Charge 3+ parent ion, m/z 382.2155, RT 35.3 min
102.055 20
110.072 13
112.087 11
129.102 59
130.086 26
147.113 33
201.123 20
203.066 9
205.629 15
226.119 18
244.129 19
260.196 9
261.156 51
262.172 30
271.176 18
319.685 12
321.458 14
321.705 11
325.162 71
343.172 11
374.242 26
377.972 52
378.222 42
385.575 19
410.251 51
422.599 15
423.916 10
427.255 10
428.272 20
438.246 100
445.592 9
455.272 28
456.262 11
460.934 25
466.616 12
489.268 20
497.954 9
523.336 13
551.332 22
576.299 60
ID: EGRLISDINK 0.99
Calculated mass: 1143.6248 Da
Precursor error: -0.1 ppm
Explained intensity: 56%
Cleavages seen: 6 of 9
From protein: Spectrin beta chain (Sptbn2, Q68FG2)
Location: 388-397
Taxon: Mus musculus
Order not fixed by the main ion series: E1-R3
What each peak is: 102.055 (a1), 112.087 (imm(R-NH3)), 129.102 (y1-H2O), 130.086 (y1-NH3), 147.113 (y1), 201.123 (internal IS), 203.066 (internal SD), 244.129 (y2-NH3), 261.156 (y2), 319.685 (b6-H2O^2), 325.162 (b3-H2O), 343.172 (b3), 374.242 (y3), 438.246 (b4-H2O), 489.268 (y4), 551.332 (b5-H2O), 576.299 (y5)

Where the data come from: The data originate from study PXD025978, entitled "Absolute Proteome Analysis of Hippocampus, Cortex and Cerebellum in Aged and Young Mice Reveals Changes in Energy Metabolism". Sample species: Mus musculus. The sample: strain: C57BL/10J; extract: SDS lysate, MED FASP LysC and trypsin digest. enzyme=trypsin. Fragment spectra were generated by HCD and measured on Q Exactive HF.